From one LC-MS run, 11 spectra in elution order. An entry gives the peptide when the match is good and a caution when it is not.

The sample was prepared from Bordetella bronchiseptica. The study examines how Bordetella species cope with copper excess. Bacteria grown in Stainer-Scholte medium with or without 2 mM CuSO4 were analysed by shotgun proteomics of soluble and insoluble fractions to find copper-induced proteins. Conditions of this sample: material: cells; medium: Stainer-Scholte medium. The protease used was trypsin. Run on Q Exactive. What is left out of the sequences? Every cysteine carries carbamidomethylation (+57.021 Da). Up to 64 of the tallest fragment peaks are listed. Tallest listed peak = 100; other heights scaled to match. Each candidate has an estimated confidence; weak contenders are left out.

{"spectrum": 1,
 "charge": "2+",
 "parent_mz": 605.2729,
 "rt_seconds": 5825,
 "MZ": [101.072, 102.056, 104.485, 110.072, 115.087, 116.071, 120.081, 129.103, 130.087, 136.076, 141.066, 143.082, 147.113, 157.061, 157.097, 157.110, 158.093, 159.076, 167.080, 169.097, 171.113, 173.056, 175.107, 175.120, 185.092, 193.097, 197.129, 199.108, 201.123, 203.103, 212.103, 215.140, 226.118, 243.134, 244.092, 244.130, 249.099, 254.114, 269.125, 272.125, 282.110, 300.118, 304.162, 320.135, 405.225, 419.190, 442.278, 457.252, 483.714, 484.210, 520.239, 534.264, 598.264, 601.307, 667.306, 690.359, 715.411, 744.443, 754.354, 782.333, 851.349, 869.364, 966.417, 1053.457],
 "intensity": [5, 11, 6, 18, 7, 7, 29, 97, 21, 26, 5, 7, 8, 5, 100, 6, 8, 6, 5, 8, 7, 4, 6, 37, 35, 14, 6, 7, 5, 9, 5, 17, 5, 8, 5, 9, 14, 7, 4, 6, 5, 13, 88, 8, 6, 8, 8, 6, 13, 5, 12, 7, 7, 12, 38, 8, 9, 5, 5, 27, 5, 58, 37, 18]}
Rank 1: GVSPSDFTDER (confidence 99%)
Marked peaks: 102.056 (imm. E), 120.081 (imm. F), 129.103 (a2), 157.097 (b2), 157.110 (y1-H2O), 158.093 (y1-NH3), 167.080 (SP-H2O internal), 175.120 (y1), 185.092 (SP internal), 226.118 (b3-H2O), 244.130 (b3), 254.114 (SPS-H2O internal), 272.125 (SPS internal), 282.110 (PSD-H2O internal), 300.118 (PSD internal), 304.162 (y2), 419.190 (y3), 483.714 (y8²⁺), 520.239 (y4), 667.306 (y5), 782.333 (y6), 851.349 (y7-H2O), 869.364 (y7), 966.417 (y8), 1053.457 (y9)

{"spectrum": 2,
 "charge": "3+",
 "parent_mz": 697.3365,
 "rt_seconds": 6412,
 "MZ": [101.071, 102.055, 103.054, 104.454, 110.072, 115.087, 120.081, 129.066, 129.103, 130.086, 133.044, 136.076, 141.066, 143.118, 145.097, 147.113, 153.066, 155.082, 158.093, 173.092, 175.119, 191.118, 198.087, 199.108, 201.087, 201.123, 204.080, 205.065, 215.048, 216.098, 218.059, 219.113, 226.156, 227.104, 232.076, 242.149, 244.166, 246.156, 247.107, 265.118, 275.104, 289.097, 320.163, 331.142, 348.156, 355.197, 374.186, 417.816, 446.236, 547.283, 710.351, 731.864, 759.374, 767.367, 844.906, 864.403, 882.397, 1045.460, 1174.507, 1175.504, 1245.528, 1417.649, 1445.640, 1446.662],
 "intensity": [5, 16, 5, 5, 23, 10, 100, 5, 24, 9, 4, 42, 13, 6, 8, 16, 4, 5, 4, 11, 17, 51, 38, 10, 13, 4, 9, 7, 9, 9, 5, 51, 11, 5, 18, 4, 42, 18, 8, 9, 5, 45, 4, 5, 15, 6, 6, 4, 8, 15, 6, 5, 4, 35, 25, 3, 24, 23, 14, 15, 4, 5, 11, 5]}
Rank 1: ACGLPEGQGIRPGTYCEPK (confidence 90%)
Marked peaks: 101.071 (imm. Q), 102.055 (imm. E), 129.103 (y1-H2O), 130.086 (y1-NH3), 133.044 (imm. C(cam)), 136.076 (imm. Y), 147.113 (y1), 204.080 (a2), 226.156 (y2-H2O), 232.076 (b2), 244.166 (y2), 289.097 (b3), 331.142 (CGL internal), 355.197 (y3-H2O), 731.864 (y13²⁺), 844.906 (y15²⁺)
Looks chimeric with: FAEYDGYTAEAR, charge 2, m/z 696.81; its peaks: 175.119 (y1), 219.113 (b2), 246.156 (y2), 348.156 (b3), 446.236 (y4), 547.283 (y5), 710.351 (y6), 767.367 (y7), 882.397 (y8), 1045.460 (y9), 1174.507 (y10)

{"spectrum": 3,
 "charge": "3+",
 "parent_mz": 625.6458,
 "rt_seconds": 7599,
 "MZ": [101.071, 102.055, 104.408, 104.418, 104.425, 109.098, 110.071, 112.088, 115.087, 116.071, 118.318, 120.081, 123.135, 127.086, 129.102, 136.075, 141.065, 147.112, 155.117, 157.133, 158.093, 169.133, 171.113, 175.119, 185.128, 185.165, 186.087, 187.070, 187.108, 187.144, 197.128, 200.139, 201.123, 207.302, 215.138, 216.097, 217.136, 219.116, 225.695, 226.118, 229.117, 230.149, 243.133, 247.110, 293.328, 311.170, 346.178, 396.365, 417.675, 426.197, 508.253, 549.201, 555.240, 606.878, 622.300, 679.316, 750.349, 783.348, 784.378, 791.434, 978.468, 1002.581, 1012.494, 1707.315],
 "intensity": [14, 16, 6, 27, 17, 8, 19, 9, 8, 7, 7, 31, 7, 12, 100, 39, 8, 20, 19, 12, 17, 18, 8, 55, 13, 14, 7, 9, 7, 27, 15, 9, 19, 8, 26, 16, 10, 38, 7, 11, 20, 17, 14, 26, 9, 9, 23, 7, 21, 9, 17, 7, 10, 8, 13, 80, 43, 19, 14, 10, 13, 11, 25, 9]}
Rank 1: TKPVNDEIDLAGNGFER (confidence 99%)
Marked peaks: 102.055 (imm. E), 112.088 (imm. R-NH3), 120.081 (imm. F), 158.093 (y1-NH3), 175.119 (y1), 226.118 (y3²⁺), 230.149 (b2), 311.170 (PVN internal), 426.197 (PVND internal), 508.253 (y4), 555.240 (PVNDE internal), 622.300 (y5), 679.316 (y6), 750.349 (y7), 784.378 (b7), 978.468 (y9), 1012.494 (b9)

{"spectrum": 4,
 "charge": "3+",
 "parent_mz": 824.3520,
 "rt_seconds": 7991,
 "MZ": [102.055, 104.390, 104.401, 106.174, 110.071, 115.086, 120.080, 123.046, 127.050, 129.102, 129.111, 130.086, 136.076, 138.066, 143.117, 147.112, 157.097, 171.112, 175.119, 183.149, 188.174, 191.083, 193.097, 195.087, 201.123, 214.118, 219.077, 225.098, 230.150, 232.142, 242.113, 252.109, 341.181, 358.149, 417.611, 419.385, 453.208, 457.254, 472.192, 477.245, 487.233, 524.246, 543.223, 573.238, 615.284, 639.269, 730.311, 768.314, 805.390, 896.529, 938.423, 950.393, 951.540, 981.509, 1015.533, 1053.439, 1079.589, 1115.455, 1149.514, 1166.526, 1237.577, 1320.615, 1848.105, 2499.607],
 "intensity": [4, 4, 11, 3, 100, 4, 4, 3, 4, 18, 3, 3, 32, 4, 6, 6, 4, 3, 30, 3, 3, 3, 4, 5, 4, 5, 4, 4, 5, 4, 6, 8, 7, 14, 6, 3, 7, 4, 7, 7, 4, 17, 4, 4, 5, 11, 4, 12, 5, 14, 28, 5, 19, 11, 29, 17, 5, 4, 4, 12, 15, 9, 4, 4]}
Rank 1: YGHNTVYDHM[Oxidation]ALDGLEDAYDR (confidence 90%)
Marked peaks: 102.055 (imm. E), 110.071 (imm. H), 129.111 (imm. R), 136.076 (imm. Y), 143.117 (GL-CO internal), 171.112 (GL internal), 175.119 (y1), 191.083 (M[Oxidation]A-CO internal), 193.097 (a2), 195.087 (GH internal), 201.123 (TV internal), 219.077 (M[Oxidation]A internal), 252.109 (HN internal), 358.149 (b3), 453.208 (y3), 472.192 (b4), 524.246 (y4), 573.238 (b5), 639.269 (y5), 768.314 (y6), 938.423 (y8), 950.393 (b8), 1053.439 (y9), 1149.514 (y10-NH3), 1166.526 (y10), 1237.577 (y11)

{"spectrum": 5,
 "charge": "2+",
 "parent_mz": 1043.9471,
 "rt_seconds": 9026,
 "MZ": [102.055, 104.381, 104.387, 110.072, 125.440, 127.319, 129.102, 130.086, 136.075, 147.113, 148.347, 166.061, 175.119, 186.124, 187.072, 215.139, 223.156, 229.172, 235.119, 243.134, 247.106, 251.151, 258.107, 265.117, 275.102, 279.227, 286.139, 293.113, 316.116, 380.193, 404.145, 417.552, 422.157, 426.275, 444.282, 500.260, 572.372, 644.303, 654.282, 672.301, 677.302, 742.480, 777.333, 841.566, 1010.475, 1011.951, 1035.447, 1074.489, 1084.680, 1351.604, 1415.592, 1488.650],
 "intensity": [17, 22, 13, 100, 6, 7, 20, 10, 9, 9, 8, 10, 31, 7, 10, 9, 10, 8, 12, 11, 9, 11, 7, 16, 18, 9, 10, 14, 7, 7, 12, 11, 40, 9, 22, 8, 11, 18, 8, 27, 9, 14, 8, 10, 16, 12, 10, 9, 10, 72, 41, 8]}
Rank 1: EYEIHPEDYGLSM[Oxidation]MSNR (confidence 50%) or EYEIHPEDYGLSMM[Oxidation]SNR (confidence 40%)
These differ only in where the modification sits.
Marked peaks, assuming the first: 102.055 (a1), 110.072 (imm. H), 136.075 (imm. Y), 175.119 (y1), 215.139 (EI-CO internal), 223.156 (IH-CO internal), 235.119 (HP internal), 243.134 (EI internal), 251.151 (IH internal), 265.117 (a2), 275.102 (b2-H2O), 293.113 (b2), 380.193 (EIH internal), 404.145 (b3-H2O), 422.157 (b3), 644.303 (a5), 654.282 (y5), 672.301 (b5), 677.302 (y6-CH4SO), 1010.475 (y9-CH4SO), 1011.951 (prec-CH4SO²⁺), 1035.447 (prec-NH3²⁺), 1074.489 (y9), 1351.604 (y12-CH4SO), 1415.592 (y12), 1488.650 (y13-CH4SO)

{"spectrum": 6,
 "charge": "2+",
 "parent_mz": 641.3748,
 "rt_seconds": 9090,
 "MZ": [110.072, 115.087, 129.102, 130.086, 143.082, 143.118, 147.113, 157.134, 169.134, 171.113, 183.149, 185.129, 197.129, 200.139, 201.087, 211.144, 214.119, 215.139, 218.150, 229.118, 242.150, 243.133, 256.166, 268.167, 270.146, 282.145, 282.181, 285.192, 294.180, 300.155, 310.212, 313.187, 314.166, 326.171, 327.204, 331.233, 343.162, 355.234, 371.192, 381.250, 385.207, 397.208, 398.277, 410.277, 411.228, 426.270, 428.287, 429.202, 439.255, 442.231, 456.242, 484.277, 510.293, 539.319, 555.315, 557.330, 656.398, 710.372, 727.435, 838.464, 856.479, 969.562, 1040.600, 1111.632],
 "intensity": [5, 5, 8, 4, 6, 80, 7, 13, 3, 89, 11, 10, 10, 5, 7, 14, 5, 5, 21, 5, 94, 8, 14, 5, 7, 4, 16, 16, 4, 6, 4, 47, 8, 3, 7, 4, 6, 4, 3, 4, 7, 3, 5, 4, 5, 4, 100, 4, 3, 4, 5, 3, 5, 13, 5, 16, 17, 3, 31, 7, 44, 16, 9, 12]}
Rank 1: AVAAIEAVEPLAK (confidence 99%)
Marked peaks: 115.087 (AA-CO internal), 129.102 (y1-H2O), 130.086 (y1-NH3), 143.082 (AA internal), 143.118 (a2), 147.113 (y1), 157.134 (AI-CO internal), 171.113 (b2), 183.149 (PL-CO internal), 185.129 (AI internal), 200.139 (y2-H2O), 201.087 (EA internal), 211.144 (PL internal), 215.139 (IE-CO internal), 218.150 (y2), 229.118 (VE internal), 242.150 (b3), 243.133 (IE internal), 256.166 (AAI internal), 282.145 (EAV-H2O internal), 282.181 (PLA internal), 285.192 (a4), 300.155 (EAV internal), 313.187 (b4), 326.171 (VEP internal), 331.233 (y3), 355.234 (VAAI internal), 385.207 (AAIE internal), 397.208 (AVEP internal), 398.277 (a5), 410.277 (y4-H2O), 426.270 (b5), 428.287 (y4), 439.255 (VEPL internal), 539.319 (y5-H2O), 555.315 (b6), 557.330 (y5), 656.398 (y6), 727.435 (y7), 838.464 (y8-H2O), 856.479 (y8), 969.562 (y9), 1040.600 (y10), 1111.632 (y11)

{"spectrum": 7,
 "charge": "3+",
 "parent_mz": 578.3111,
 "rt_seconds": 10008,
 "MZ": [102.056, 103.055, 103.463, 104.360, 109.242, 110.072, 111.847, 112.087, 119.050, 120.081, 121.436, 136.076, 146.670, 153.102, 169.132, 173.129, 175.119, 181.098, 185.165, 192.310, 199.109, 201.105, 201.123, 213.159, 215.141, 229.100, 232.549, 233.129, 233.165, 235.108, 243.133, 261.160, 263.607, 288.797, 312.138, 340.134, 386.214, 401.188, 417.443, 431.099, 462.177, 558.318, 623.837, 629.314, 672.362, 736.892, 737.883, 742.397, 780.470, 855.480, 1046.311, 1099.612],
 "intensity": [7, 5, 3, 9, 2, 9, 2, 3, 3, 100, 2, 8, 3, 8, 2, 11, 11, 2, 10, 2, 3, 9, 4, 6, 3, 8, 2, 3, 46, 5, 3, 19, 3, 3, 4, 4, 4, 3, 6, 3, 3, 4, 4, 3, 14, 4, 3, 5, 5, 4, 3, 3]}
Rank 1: FLEPMTAAILSNNRR (confidence 90%)
Marked peaks: 102.056 (imm. E), 112.087 (imm. R-NH3), 120.081 (imm. F), 173.129 (LS-CO internal), 175.119 (y1), 201.105 (PM-CO internal), 201.123 (LS internal), 215.141 (LE-CO internal), 229.100 (PM internal), 233.165 (a2), 243.133 (LE internal), 261.160 (b2), 401.188 (PMTA internal), 558.318 (y10²⁺), 623.837 (y11²⁺), 629.314 (y5-NH3), 672.362 (y12²⁺), 736.892 (y13²⁺), 742.397 (y6-NH3), 855.480 (y7-NH3)

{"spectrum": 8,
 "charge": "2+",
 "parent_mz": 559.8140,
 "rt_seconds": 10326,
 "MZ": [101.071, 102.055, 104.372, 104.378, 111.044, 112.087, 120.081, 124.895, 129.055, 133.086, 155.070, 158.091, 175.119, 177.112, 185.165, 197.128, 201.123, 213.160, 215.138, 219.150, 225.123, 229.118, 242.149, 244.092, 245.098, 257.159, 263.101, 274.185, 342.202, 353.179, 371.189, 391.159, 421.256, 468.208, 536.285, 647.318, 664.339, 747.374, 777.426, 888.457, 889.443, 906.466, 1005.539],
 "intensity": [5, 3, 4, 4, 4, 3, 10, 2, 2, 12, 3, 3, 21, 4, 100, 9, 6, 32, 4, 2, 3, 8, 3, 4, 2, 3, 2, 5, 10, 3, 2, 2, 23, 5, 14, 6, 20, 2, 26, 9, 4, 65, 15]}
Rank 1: IVELQDFVR (confidence 99%)
Marked peaks: 101.071 (imm. Q), 102.055 (imm. E), 112.087 (imm. R-NH3), 120.081 (imm. F), 158.091 (y1-NH3), 175.119 (y1), 185.165 (a2), 201.123 (VE-CO internal), 213.160 (b2), 229.118 (VE internal), 242.149 (LQ internal), 244.092 (QD internal), 257.159 (y2-NH3), 263.101 (DF internal), 274.185 (y2), 342.202 (b3), 391.159 (QDF internal), 421.256 (y3), 536.285 (y4), 647.318 (y5-NH3), 664.339 (y5), 777.426 (y6), 888.457 (y7-H2O), 889.443 (y7-NH3), 906.466 (y7), 1005.539 (y8)

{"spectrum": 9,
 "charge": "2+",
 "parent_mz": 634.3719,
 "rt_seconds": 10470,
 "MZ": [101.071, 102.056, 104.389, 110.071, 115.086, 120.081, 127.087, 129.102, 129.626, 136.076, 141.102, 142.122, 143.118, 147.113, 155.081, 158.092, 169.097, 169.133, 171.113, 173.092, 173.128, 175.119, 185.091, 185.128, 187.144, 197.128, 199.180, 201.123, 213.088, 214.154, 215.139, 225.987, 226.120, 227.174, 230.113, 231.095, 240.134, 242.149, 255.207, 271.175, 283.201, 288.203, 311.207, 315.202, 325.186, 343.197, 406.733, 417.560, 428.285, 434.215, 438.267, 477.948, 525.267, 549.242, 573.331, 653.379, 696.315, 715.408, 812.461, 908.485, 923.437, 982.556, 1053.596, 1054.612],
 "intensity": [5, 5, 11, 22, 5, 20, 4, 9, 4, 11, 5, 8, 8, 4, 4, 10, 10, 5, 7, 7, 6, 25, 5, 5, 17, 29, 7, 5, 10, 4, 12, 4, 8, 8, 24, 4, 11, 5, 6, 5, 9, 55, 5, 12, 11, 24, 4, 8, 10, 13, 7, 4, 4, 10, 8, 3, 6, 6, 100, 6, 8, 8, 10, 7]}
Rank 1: LTAGLPAAVADLR (confidence 99%)
Marked peaks: 141.102 (PA-CO internal), 143.118 (GL-CO internal), 155.081 (TA-H2O internal), 158.092 (y1-NH3), 169.097 (PA internal), 171.113 (GL internal), 173.092 (TA internal), 175.119 (y1), 187.144 (a2), 197.128 (b2-H2O), 215.139 (b2), 230.113 (TAG internal), 240.134 (PAA internal), 242.149 (AGL internal), 271.175 (y2-NH3), 288.203 (y2), 315.202 (a4), 325.186 (b4-H2O), 343.197 (b4), 406.733 (y8²⁺), 438.267 (b5-H2O), 525.267 (PAAVAD internal), 573.331 (y5), 715.408 (y7), 812.461 (y8), 982.556 (y10), 1053.596 (y11)

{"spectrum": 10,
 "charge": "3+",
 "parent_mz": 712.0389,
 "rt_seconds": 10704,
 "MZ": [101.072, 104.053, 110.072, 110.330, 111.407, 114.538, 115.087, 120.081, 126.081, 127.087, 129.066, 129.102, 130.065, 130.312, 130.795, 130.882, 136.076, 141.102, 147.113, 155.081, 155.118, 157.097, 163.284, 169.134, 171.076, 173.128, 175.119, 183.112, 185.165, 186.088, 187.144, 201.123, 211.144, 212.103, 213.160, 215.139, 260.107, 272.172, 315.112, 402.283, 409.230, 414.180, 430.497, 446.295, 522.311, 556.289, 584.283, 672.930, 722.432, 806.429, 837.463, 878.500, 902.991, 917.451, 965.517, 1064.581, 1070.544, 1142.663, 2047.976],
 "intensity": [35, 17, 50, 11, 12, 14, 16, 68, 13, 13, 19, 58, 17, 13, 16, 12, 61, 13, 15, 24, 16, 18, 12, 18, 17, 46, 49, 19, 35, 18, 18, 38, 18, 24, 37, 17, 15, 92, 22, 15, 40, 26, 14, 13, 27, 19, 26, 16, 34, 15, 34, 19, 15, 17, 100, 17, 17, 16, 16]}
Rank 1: LGPGCVIGAGSTVGADSLLHPR (confidence 90%)
Marked peaks: 110.072 (imm. H), 175.119 (y1), 186.088 (GAG internal), 212.103 (GPG internal), 272.172 (y2), 315.112 (PGC internal), 409.230 (y3), 414.180 (PGCV internal), 522.311 (y4), 556.289 (a6), 584.283 (b6), 722.432 (y6), 837.463 (y7), 965.517 (y9), 1064.581 (y10), 1070.544 (b12)

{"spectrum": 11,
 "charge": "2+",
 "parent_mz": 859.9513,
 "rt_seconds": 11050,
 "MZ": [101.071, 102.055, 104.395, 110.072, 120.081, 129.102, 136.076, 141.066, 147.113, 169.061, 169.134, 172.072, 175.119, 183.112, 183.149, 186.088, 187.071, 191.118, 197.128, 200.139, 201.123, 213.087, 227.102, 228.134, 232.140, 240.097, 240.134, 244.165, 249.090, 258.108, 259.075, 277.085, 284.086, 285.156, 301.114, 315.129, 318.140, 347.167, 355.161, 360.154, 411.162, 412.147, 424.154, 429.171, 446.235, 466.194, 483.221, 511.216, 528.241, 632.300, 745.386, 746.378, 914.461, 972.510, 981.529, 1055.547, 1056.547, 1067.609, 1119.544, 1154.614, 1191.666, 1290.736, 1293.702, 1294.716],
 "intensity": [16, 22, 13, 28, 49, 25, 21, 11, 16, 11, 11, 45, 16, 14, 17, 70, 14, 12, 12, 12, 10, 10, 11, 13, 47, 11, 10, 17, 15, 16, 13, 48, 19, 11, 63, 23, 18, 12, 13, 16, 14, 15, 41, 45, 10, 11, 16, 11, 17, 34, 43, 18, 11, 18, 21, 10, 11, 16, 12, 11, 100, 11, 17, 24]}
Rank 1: NGEQVPITTGEFSVLK (confidence 90%)
Marked peaks: 101.071 (imm. Q), 102.055 (imm. E), 120.081 (imm. F), 129.102 (y1-H2O), 147.113 (y1), 172.072 (b2), 284.086 (b3-NH3), 301.114 (b3), 315.129 (GEQ internal), 411.162 (b4-H2O), 412.147 (b4-NH3), 429.171 (b4), 511.216 (b5-NH3), 528.241 (b5), 981.529 (y9), 1191.666 (y11), 1290.736 (y12)